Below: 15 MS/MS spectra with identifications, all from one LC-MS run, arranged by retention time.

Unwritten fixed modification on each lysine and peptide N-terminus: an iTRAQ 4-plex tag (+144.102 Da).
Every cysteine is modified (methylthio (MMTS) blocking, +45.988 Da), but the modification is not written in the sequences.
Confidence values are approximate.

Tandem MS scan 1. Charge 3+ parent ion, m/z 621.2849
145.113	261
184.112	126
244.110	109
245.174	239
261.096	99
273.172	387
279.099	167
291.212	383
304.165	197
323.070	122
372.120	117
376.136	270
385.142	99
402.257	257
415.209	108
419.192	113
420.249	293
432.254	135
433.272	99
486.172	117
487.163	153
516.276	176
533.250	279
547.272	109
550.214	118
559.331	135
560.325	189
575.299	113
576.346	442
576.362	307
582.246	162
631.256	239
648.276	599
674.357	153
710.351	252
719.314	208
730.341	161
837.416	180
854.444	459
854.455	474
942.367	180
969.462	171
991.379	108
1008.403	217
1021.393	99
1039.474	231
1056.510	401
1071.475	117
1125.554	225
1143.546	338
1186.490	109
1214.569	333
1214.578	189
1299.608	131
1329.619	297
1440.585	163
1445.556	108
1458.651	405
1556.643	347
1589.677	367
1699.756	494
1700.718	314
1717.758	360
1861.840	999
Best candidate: QMEDASSDYDREK, probability 99%
Assigned peaks: 245.174 -> a1 | 273.172 -> b1 | 279.099 -> int DY | 291.212 -> y1 | 533.250 -> b3 | 559.331 -> y3-NH3 | 576.362 -> y3 | 631.256 -> b4-NH3 | 648.276 -> b4 | 674.357 -> y4-NH3 | 719.314 -> b5 | 837.416 -> y5-NH3 | 854.444 -> y5 | 969.462 -> y6 | 991.379 -> b8-NH3 | 1008.403 -> b8 | 1039.474 -> y7-NH3 | 1056.510 -> y7 | 1143.546 -> y8 | 1214.578 -> y9 | 1329.619 -> y10 | 1458.651 -> y11 | 1589.677 -> y12 | 1861.840 -> p

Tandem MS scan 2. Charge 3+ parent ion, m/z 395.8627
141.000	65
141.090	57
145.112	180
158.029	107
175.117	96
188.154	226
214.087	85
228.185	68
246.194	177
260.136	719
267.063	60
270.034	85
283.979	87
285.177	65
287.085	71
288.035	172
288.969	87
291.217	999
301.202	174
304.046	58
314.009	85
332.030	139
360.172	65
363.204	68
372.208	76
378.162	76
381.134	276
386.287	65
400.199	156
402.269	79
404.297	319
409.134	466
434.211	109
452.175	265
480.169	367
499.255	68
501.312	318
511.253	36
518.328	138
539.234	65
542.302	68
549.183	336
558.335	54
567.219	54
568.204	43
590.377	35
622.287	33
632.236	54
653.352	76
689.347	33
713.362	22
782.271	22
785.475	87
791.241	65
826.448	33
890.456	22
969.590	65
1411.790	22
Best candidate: DCASTNLK, probability 95%
Assigned peaks: 260.136 -> b1 | 291.217 -> y1 | 381.134 -> a2 | 386.287 -> y2-H2O | 404.297 -> y2 | 409.134 -> b2 | 452.175 -> a3 | 480.169 -> b3 | 501.312 -> y3-NH3

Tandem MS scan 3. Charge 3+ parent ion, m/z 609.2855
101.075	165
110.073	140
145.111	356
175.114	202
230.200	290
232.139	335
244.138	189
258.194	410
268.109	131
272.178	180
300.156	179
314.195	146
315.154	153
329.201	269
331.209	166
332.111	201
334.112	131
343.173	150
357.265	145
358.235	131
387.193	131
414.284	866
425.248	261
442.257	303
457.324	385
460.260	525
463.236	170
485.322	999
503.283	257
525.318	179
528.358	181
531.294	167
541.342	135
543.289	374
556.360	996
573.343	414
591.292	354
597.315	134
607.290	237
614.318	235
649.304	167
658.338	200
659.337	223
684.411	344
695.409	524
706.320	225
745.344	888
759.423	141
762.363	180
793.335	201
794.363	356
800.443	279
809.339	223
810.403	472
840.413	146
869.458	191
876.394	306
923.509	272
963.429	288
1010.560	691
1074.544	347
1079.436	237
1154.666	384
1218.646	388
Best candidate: LVGAAQDSM[Oxidation]SDEMVGR, probability 95%
Assigned peaks: 145.111 -> whole tag | 230.200 -> a1 | 232.139 -> y2 | 258.194 -> b1 | 331.209 -> y3 | 332.111 -> int SDE | 357.265 -> b2 | 414.284 -> b3 | 457.324 -> a4 | 485.322 -> b4 | 556.360 -> b5 | 591.292 -> y5 | 684.411 -> b6 | 706.320 -> y6 | 793.335 -> y7 | 869.458 -> b8-NH3 | 876.394 -> y8-CH4SO

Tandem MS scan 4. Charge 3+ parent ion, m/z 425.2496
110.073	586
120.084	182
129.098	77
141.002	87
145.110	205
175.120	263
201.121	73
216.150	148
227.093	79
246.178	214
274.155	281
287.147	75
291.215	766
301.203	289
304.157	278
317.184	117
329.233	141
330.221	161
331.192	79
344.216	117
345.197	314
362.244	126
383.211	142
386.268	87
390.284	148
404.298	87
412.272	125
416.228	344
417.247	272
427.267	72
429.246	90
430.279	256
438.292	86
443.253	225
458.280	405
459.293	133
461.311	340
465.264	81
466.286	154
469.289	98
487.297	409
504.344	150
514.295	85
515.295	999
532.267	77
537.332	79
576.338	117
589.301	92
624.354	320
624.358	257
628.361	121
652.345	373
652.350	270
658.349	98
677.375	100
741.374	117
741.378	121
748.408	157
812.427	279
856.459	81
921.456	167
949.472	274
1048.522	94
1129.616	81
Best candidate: GVNVLADAVK, probability 90%
Assigned peaks: 145.110 -> whole tag | 291.215 -> y1 | 301.203 -> b2 | 390.284 -> y2 | 430.279 -> y7^2+ | 461.311 -> y3 | 487.297 -> y8^2+ | 576.338 -> y4

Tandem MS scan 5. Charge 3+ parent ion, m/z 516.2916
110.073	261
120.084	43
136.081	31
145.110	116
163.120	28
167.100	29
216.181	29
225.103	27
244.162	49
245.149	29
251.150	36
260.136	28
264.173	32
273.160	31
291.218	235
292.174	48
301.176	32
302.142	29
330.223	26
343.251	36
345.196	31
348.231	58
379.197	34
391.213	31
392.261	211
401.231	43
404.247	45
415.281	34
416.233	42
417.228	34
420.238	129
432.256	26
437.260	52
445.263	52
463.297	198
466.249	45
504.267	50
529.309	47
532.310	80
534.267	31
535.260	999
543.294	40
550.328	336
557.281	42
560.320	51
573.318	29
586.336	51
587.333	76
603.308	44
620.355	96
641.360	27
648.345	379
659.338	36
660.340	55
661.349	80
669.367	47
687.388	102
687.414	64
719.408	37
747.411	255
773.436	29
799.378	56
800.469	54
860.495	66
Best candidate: FGADLVIHSATK, probability 99%
Assigned peaks: 110.073 -> H immonium | 145.110 -> whole tag | 251.150 -> int IH | 291.218 -> y1 | 292.174 -> b1 | 392.261 -> y2 | 420.238 -> b3 | 463.297 -> y3 | 535.260 -> b4 | 550.328 -> y4 | 648.345 -> b5 | 687.388 -> y5 | 747.411 -> b6 | 800.469 -> y6 | 860.495 -> b7

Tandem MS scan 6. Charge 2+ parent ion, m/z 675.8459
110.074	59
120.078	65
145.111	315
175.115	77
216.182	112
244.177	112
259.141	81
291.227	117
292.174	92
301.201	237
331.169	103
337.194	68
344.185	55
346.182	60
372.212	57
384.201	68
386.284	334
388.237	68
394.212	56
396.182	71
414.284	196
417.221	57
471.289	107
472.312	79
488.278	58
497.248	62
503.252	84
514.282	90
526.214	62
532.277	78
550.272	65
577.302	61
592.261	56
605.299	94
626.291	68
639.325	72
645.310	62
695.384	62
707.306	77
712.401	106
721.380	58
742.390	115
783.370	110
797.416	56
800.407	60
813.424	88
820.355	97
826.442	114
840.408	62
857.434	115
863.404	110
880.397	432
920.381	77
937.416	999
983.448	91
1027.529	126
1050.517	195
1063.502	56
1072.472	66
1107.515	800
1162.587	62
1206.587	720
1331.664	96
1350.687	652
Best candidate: VGIGPGSICTTR, probability 99%
Assigned peaks: 145.111 -> whole tag | 175.115 -> y1 | 216.182 -> a1 | 244.177 -> b1 | 259.141 -> y2-NH3 | 301.201 -> b2 | 386.284 -> a3 | 414.284 -> b3 | 526.214 -> y4 | 712.401 -> b7 | 880.397 -> y8 | 920.381 -> y9-NH3 | 937.416 -> y9 | 1050.517 -> y10 | 1107.515 -> y11 | 1350.687 -> p

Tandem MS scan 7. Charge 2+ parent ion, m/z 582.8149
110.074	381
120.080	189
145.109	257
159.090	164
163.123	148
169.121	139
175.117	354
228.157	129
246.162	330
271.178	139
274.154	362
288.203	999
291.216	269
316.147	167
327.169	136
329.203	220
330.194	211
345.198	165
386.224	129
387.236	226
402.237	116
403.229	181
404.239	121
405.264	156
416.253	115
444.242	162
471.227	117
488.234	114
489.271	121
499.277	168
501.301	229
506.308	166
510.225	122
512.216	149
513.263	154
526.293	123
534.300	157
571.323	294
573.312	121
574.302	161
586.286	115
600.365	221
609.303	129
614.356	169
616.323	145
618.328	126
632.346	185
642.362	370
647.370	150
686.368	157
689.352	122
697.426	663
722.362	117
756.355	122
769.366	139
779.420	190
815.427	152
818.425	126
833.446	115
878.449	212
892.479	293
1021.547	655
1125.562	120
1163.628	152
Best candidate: EIFIDDLR, probability 99%
Assigned peaks: 120.080 -> F immonium | 145.109 -> whole tag | 175.117 -> y1 | 246.162 -> a1 | 271.178 -> y2-NH3 | 274.154 -> b1 | 288.203 -> y2 | 387.236 -> b2 | 403.229 -> y3 | 489.271 -> int IFID | 506.308 -> a3 | 534.300 -> b3 | 574.302 -> p-NH3^2+

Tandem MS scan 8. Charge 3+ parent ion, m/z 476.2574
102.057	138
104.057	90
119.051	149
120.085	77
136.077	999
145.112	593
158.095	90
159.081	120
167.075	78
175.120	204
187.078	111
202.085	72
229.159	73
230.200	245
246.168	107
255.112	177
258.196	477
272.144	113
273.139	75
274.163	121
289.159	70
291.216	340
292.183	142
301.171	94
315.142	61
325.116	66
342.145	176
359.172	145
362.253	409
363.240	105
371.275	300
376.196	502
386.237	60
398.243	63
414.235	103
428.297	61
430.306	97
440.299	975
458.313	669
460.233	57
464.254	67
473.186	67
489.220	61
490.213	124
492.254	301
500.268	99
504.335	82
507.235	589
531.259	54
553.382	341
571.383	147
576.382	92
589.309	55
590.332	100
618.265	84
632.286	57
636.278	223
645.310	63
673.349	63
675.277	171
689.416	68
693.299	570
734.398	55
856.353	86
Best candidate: IISLYGEMSNR, probability 99%
Assigned peaks: 136.077 -> Y immonium | 158.095 -> y1-NH3 | 175.120 -> y1 | 202.085 -> int SN | 230.200 -> a1 | 258.196 -> b1 | 289.159 -> y2 | 359.172 -> y3-NH3 | 371.275 -> b2 | 376.196 -> y3 | 430.306 -> a3 | 440.299 -> b3-H2O | 458.313 -> b3 | 489.220 -> y4-H2O | 490.213 -> y4-NH3 | 507.235 -> y4 | 553.382 -> b4-H2O | 571.383 -> b4 | 618.265 -> y5-H2O | 636.278 -> y5 | 675.277 -> y6-H2O | 693.299 -> y6 | 856.353 -> y7

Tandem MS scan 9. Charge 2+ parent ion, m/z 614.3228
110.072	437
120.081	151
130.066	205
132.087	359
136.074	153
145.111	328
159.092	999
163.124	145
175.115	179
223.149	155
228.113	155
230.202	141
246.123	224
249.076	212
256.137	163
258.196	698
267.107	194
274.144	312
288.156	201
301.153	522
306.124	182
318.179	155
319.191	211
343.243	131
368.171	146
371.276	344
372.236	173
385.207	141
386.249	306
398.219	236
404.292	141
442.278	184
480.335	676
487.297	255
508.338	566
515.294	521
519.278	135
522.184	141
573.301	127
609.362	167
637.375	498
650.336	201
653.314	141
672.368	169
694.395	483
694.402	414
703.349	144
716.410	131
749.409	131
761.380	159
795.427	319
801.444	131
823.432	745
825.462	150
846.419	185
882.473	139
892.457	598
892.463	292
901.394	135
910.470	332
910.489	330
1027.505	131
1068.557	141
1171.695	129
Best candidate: LLHEGESWL, probability 99%
Assigned peaks: 110.072 -> H immonium | 159.092 -> W immonium | 318.179 -> y2 | 319.191 -> b4^2+ | 371.276 -> b2 | 480.335 -> a3 | 508.338 -> b3 | 637.375 -> b4 | 694.402 -> b5 | 823.432 -> b6 | 882.473 -> a7 | 892.463 -> b7-H2O | 910.470 -> b7

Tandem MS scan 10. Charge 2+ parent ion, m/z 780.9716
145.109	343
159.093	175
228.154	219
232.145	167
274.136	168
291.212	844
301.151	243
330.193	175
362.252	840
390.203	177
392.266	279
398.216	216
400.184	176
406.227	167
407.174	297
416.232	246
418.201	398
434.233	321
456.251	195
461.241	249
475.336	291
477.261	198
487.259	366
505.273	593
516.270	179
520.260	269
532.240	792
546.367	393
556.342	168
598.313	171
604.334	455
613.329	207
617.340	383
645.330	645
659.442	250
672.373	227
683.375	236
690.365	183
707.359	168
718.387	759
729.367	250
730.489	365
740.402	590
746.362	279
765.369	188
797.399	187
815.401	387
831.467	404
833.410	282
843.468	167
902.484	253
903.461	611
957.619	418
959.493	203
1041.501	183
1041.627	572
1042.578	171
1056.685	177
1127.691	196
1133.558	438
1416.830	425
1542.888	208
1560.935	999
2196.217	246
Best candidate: STTAVNLALALAK, probability 99%
Assigned peaks: 145.109 -> whole tag | 232.145 -> b1 | 291.212 -> y1 | 362.252 -> y2 | 416.232 -> b3-H2O | 434.233 -> b3 | 475.336 -> y3 | 487.259 -> b4-H2O | 505.273 -> b4 | 546.367 -> y4 | 604.334 -> b5 | 718.387 -> b6 | 730.489 -> y6 | 831.467 -> b7 | 957.619 -> y8 | 1056.685 -> y9

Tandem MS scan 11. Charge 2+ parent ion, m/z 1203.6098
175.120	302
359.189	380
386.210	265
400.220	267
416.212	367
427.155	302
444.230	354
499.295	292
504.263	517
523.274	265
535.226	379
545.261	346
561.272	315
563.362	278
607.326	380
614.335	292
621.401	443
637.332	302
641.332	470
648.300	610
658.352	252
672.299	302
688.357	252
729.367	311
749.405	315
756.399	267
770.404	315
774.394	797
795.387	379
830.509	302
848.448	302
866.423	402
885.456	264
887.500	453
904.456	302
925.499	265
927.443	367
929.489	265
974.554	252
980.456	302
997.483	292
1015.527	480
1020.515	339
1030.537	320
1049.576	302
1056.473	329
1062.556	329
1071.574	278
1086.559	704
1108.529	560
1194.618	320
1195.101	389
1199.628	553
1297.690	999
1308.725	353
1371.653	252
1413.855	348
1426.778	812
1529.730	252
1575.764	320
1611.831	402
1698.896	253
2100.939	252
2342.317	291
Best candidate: IMDGSFANQVLAQIHLYGER, probability 99%
Assigned peaks: 175.120 -> y1 | 504.263 -> b3 | 561.272 -> b4 | 637.332 -> y5 | 774.394 -> y6 | 795.387 -> b6 | 866.423 -> b7 | 885.456 -> b15^2+ | 980.456 -> b8 | 1015.527 -> y8 | 1086.559 -> y9 | 1108.529 -> b9 | 1194.618 -> p-H2O^2+ | 1195.101 -> p-NH3^2+ | 1426.778 -> y12 | 1611.831 -> y14

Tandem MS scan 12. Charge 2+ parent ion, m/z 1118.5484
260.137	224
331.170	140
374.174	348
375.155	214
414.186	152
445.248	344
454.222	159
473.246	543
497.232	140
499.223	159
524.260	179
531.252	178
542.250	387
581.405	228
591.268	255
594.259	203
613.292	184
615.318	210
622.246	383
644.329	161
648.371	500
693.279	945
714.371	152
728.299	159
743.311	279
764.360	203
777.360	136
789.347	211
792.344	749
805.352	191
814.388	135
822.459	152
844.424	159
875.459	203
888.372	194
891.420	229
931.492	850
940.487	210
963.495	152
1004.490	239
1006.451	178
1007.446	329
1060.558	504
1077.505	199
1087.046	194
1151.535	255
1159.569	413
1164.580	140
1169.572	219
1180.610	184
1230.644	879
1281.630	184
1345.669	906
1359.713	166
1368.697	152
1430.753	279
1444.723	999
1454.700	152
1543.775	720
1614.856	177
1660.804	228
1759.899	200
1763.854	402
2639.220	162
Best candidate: DNVCAVVDAVEPADLAAFAR, probability 99%
Assigned peaks: 260.137 -> b1 | 374.174 -> b2 | 445.248 -> a3 | 473.246 -> b3 | 622.246 -> b4 | 648.371 -> y6 | 693.279 -> b5 | 714.371 -> y14-NH3^2+ | 792.344 -> b6 | 891.420 -> b7 | 931.492 -> y9 | 1006.451 -> b8 | 1060.558 -> y10 | 1230.644 -> y12 | 1345.669 -> y13 | 1444.723 -> y14 | 1614.856 -> y16 | 1763.854 -> y17

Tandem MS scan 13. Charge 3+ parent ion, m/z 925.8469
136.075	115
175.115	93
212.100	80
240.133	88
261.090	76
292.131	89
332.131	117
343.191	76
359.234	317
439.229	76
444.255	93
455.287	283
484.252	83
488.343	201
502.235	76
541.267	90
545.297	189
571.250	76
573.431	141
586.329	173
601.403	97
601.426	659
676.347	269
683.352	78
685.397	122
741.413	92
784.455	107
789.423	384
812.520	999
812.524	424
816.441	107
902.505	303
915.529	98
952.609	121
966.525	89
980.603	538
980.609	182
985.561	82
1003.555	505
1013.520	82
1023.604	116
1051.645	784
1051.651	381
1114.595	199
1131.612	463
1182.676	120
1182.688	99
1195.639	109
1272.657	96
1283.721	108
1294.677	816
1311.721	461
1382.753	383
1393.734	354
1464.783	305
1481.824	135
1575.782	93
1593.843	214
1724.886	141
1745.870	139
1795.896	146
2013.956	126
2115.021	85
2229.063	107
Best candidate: KAIPNPAAMEAVYQTLLMADALR, probability 99%
Assigned peaks: 136.075 -> Y immonium | 175.115 -> y1 | 212.100 -> int PN | 240.133 -> int PAA | 261.090 -> int ME | 359.234 -> y3 | 455.287 -> b6^2+ | 488.343 -> b2 | 545.297 -> y5 | 571.250 -> int PAAMEA | 573.431 -> a3 | 601.426 -> b3 | 676.347 -> y6 | 741.413 -> b12^2+ | 789.423 -> y7 | 812.524 -> b5 | 902.505 -> y8 | 952.609 -> a7 | 980.609 -> b7 | 985.561 -> y9-H2O | 1003.555 -> y9 | 1051.651 -> b8 | 1114.595 -> y10-NH3 | 1131.612 -> y10 | 1182.688 -> b9 | 1294.677 -> y11 | 1311.721 -> b10 | 1382.753 -> b11 | 1393.734 -> y12 | 1464.783 -> y13 | 1481.824 -> b12 | 1575.782 -> y14-H2O | 1593.843 -> y14 | 1724.886 -> y15 | 1795.896 -> y16

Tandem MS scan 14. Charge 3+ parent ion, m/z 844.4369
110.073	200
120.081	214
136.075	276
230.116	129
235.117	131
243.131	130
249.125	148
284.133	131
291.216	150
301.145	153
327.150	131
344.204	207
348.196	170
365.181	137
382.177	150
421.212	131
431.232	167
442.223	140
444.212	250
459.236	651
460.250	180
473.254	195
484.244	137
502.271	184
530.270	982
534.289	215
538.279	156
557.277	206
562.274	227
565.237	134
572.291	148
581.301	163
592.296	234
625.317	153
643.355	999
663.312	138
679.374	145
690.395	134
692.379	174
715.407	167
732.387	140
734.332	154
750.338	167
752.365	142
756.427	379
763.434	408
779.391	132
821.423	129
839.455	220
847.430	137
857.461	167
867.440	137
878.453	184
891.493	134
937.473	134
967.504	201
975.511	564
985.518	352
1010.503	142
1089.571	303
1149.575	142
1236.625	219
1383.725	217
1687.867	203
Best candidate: AGADAIITQYFFNPDAYLQLR, probability 99%
Assigned peaks: 120.081 -> F immonium | 136.075 -> Y immonium | 344.204 -> b3 | 431.232 -> y7-NH3^2+ | 459.236 -> b4 | 502.271 -> a5 | 530.270 -> b5 | 643.355 -> b6 | 756.427 -> b7 | 763.434 -> y6 | 975.511 -> y8 | 1089.571 -> y9 | 1149.575 -> y20-H2O^2+ | 1236.625 -> y10 | 1383.725 -> y11

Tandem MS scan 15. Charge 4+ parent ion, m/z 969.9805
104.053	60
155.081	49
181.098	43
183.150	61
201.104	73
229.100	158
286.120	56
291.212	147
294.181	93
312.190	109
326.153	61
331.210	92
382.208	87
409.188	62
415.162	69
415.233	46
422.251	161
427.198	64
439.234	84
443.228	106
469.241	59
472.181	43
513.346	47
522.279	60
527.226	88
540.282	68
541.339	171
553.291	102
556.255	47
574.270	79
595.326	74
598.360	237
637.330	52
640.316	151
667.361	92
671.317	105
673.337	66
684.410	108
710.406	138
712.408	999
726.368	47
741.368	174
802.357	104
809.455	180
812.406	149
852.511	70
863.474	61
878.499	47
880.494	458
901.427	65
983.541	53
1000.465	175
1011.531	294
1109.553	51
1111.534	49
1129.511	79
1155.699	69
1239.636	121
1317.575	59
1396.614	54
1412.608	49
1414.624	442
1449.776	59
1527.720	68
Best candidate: VSPLGNPAMPMPIPMPTLMMVLPGMEGMATSMMK, probability 99%
Assigned peaks: 104.053 -> M immonium | 155.081 -> int PG | 201.104 -> int MP-CO | 229.100 -> int MP | 286.120 -> int PGM | 291.212 -> y1 | 294.181 -> int PTL-H2O | 312.190 -> int PTL | 326.153 -> int PMP | 331.210 -> b2 | 382.208 -> int PLGN | 415.162 -> int PGME | 422.251 -> y2 | 427.198 -> int PMPT | 439.234 -> int PMPI | 443.228 -> int MPTL | 472.181 -> int PGMEG | 513.346 -> a4 | 540.282 -> int PMPTL | 541.339 -> b4 | 553.291 -> y3 | 556.255 -> y9-H2O^2+ | 574.270 -> int PTLMM | 598.360 -> b5 | 637.330 -> int PIPMPT | 640.316 -> y4 | 671.317 -> int PMPTLM | 673.337 -> int PTLMMV | 684.410 -> a6 | 712.408 -> b6 | 741.368 -> y5 | 809.455 -> b7 | 812.406 -> y6 | 863.474 -> b8-NH3 | 880.494 -> b8 | 983.541 -> a9 | 1000.465 -> y8 | 1011.531 -> b9 | 1129.511 -> y9 | 1239.636 -> b11 | 1317.575 -> y11 | 1396.614 -> y12-H2O | 1414.624 -> y12 | 1449.776 -> b13 | 1527.720 -> y13

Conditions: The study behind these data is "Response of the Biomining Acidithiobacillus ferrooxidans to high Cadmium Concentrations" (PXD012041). The sample material stems from Acidithiobacillus ferrooxidans ATCC 53993. Conditions of this sample: strain: ATCC 53993; material: cells; itraq mix: control (114), adapted to 100 mM CdSO4 (115), 60 min shock in 75 mM CdSO4 (116). enzyme=trypsin. The data come from TripleTOF 5600.